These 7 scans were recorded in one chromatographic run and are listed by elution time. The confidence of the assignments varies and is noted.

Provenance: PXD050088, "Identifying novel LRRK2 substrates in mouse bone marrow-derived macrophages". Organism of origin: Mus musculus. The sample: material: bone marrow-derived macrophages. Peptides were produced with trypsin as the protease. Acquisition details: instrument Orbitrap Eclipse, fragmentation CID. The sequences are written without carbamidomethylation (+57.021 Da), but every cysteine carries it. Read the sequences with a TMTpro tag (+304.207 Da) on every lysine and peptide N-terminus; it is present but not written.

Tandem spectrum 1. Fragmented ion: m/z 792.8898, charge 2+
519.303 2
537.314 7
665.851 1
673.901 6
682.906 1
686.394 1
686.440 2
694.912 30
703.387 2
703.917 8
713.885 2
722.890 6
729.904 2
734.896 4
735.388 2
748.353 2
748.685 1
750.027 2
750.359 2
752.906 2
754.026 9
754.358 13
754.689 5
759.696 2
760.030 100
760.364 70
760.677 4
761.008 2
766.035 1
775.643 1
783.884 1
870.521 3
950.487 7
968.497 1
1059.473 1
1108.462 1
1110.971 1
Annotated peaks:
| m/z | ion |
|---|---|
| 537.314 | y5+ |
| 703.387 | y7-H3PO4+ |
| 686.440 | b3-H3PO4+ |
| 950.487 | b5-H3PO4+ |
| 783.884 | p-H2O++ |
Call: RRS[Phospho]PS[Phospho]PPPAR
Match probability: 60%
Could also be: none of these (40%)
Observed mass: 1583.765 Da

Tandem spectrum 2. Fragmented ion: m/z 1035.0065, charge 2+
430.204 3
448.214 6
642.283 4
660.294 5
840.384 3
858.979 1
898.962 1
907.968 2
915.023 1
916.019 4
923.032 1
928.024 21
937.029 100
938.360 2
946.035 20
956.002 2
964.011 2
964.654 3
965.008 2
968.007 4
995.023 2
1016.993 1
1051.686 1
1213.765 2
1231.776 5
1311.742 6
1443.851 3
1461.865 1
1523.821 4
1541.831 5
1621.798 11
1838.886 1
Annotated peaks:
| m/z | ion |
|---|---|
| 448.214 | y4+ |
| 660.294 | y6+ +PD |
| 938.360 | y8+ +PT[Phospho] |
| 964.654 | b3+ +RAK |
| 1621.798 | b8+ |
| 430.204 | y4-H2O+ |
| 642.283 | y6-H2O+ |
| 840.384 | y8-H3PO4+ |
| 1311.742 | b6-H3PO4+ |
| 1523.821 | b8-H3PO4+ |
| 898.962 | b11-H3PO4++ |
Call: RAKS[Phospho]PT[Phospho]PDGSER
Match probability: 90%
Mods: phosphorylation on S4 and phosphorylation on T6
Observed mass: 2067.998 Da
Residues whose order the peaks leave open: R1-K3, P5-T6, P7-D8, G9-R12

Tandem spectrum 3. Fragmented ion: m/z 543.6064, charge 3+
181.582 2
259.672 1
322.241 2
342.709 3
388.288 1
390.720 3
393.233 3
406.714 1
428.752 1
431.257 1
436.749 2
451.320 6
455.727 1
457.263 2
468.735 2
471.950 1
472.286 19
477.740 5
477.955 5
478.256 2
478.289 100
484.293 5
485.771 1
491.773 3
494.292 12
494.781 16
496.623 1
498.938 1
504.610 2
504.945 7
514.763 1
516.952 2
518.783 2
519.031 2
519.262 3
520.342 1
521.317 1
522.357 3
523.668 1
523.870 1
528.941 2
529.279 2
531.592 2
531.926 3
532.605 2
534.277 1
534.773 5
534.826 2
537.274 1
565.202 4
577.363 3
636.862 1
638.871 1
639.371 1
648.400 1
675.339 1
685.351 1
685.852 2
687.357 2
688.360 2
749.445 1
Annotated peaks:
| m/z | ion |
|---|---|
| 451.320 | y1+ +K |
| 675.339 | y3+ +GS[Phospho] |
| 259.672 | b2++ +GR |
| 477.740 | b6++ |
| 520.342 | y2-H3PO4+ |
| 577.363 | y3-H3PO4+ |
| 648.400 | y4-H3PO4+ |
| 749.445 | y5-H3PO4+ |
| 342.709 | b4-H3PO4++ |
| 393.233 | b5-H3PO4++ |
| 428.752 | b6-H3PO4++ |
| 468.735 | b6-H2O++ |
| 457.263 | b7-H3PO4++ |
Call: GRPS[Phospho]TAGS[Phospho]K
Match probability: 90%
Mods: phosphorylation on S4 and phosphorylation on S8
Observed mass: 1627.797 Da
Residues whose order the peaks leave open: G1-R2, P3-A6, G7-S8

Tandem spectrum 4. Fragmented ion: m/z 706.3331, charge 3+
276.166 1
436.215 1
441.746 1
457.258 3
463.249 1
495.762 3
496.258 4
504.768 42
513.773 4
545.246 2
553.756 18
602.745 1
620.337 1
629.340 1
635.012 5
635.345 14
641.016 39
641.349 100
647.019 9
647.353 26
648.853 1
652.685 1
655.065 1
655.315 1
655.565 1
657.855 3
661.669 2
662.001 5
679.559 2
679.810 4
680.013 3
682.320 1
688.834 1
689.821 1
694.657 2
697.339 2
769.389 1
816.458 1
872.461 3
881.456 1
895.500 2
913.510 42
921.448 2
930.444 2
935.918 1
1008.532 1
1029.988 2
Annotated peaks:
| m/z | ion |
|---|---|
| 436.215 | y4+ |
| 620.337 | y6+ +AL |
| 816.458 | y8+ +PV |
| 913.510 | y9+ +P |
| 457.258 | y9++ |
| 602.745 | b7++ |
| 895.500 | y9-H2O+ |
| 648.853 | y13-H3PO4++ |
| 688.834 | y13-H2O++ |
| 769.389 | b5-H3PO4+ |
| 463.249 | b6-H3PO4++ |
| 553.756 | b7-H3PO4++ |
Call: NHS[Phospho]GSRT[Phospho]PPVALSSSR
Match probability: 55%
Could also be: NHSGS[Phospho]RT[Phospho]PPVALSSSR (35%)
Observed mass: 2115.977 Da

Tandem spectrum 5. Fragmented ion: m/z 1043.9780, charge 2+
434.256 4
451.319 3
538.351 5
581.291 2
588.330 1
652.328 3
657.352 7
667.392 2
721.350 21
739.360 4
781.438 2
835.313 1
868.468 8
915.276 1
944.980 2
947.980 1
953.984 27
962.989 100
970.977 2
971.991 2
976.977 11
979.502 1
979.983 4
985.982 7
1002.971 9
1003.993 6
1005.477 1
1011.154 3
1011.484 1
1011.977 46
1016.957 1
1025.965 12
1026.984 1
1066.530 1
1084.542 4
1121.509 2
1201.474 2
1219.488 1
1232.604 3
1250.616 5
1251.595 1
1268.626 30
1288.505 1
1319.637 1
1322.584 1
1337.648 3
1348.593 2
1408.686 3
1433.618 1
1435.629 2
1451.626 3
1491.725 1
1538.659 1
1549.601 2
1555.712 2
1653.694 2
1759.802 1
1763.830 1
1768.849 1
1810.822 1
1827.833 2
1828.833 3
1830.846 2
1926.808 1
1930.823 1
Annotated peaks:
| m/z | ion |
|---|---|
| 451.319 | y1+ +K |
| 538.351 | y2+ +S |
| 667.392 | y3+ +E |
| 781.438 | y4+ +N |
| 868.468 | y5+ +S |
| 1084.542 | y7+ +SE |
| 1268.626 | y9+ +PS |
| 1435.629 | y10+ +S[Phospho] |
| 1653.694 | y12+ +M[Oxidation]A |
| 434.256 | b1+ +E |
| 581.291 | b2+ +M[Oxidation] |
| 652.328 | b3+ +A |
| 1219.488 | b8+ |
| 1549.601 | b11+ +SNE |
| 979.502 | y6-H2O+ |
| 1066.530 | y7-H2O+ |
| 1250.616 | y9-H2O+ |
| 1251.595 | y9-NH3+ |
| 1337.648 | y10-H3PO4+ |
| 1408.686 | y11-H3PO4+ |
| 1555.712 | y12-H3PO4+ |
| 588.330 | b3-CH4SO+ |
| 721.350 | b4-H3PO4+ |
| 1121.509 | b8-H3PO4+ |
| 1201.474 | b8-H2O+ |
| 1288.505 | b9-H2O+ |
| 1322.584 | b10-H3PO4+ |
| 1451.626 | b11-H3PO4+ |
| 1538.659 | b12-H3PO4+ |
| 1011.977 | p-CH4SO++ |
Call: EM[Oxidation]AS[Phospho]PSSESNESK
Match probability: 50%
Could also be: EM[Oxidation]ASPS[Phospho]SESNESK (45%)
Observed mass: 2085.941 Da

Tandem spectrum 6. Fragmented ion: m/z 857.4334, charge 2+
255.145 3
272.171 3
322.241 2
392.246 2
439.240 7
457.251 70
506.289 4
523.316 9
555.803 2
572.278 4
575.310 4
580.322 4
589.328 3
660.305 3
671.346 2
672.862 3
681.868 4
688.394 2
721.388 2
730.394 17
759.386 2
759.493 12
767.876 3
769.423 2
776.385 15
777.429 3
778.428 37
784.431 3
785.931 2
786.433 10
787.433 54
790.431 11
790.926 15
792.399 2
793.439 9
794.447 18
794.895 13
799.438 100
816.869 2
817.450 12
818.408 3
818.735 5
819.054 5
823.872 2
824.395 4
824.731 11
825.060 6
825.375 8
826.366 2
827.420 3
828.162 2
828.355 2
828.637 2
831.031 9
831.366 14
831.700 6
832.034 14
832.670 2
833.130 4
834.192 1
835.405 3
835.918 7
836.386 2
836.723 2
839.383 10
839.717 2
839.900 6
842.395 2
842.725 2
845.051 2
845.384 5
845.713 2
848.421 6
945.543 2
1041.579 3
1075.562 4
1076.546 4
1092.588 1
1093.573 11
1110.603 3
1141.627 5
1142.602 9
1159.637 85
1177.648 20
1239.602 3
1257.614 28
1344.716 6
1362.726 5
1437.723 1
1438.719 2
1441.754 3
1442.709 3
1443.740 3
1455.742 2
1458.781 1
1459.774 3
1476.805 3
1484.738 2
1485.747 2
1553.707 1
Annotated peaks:
| m/z | ion |
|---|---|
| 272.171 | y2+ +PR |
| 457.251 | y4+ +GQ |
| 572.278 | y5+ +D |
| 671.346 | y6+ +V |
| 1041.579 | y9+ +LTR |
| 392.246 | b1+ +S |
| 506.289 | b2+ +N |
| 1257.614 | b8+ |
| 255.145 | y2-NH3+ |
| 439.240 | y4-H2O+ |
| 1110.603 | y10-H3PO4+ |
| 555.803 | y10-H3PO4++ |
| 575.310 | b3-H3PO4+ |
| 688.394 | b4-H3PO4+ |
| 945.543 | b6-H3PO4+ |
| 1159.637 | b8-H3PO4+ |
| 1239.602 | b8-H2O+ |
| 580.322 | b8-H3PO4++ |
| 1344.716 | b10-H3PO4+ |
| 672.862 | b10-H3PO4++ |
| 721.388 | b11-H3PO4++ |
| 848.421 | p-H2O++ |
Call: SNS[Phospho]LTRVDGQPR
Match probability: 95%
Mods: phosphorylation on S3
Observed mass: 1712.852 Da
Residues whose order the peaks leave open: L4-R6, G9-Q10, P11-R12

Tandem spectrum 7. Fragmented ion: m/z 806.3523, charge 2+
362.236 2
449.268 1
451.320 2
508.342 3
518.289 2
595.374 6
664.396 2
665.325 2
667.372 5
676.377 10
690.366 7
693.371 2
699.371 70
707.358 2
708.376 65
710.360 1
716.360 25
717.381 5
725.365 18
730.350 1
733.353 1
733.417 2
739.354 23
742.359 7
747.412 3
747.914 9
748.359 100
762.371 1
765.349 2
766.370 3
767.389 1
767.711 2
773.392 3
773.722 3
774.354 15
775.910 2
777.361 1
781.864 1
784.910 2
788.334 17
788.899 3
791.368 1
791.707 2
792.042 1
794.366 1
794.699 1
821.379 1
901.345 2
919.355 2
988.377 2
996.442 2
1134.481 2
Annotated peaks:
| m/z | ion |
|---|---|
| 451.320 | y1+ +K |
| 508.342 | y2+ +G |
| 595.374 | y3+ +S |
| 762.371 | y4+ +S[Phospho] |
| 996.442 | y6+ +M[Oxidation]S |
| 362.236 | b1+ +G |
| 449.268 | b2+ +S |
| 664.396 | y4-H3PO4+ |
| 518.289 | b3-H3PO4+ |
| 665.325 | b4-H3PO4+ |
| 919.355 | b6-H3PO4+ |
| 774.354 | p-CH4SO++ |
Call: GSS[Phospho]M[Oxidation]SS[Phospho]SGK
Match probability: 80%
Could also be: GSSM[Oxidation]S[Phospho]S[Phospho]SGK (5%); none of these (15%)
Observed mass: 1610.690 Da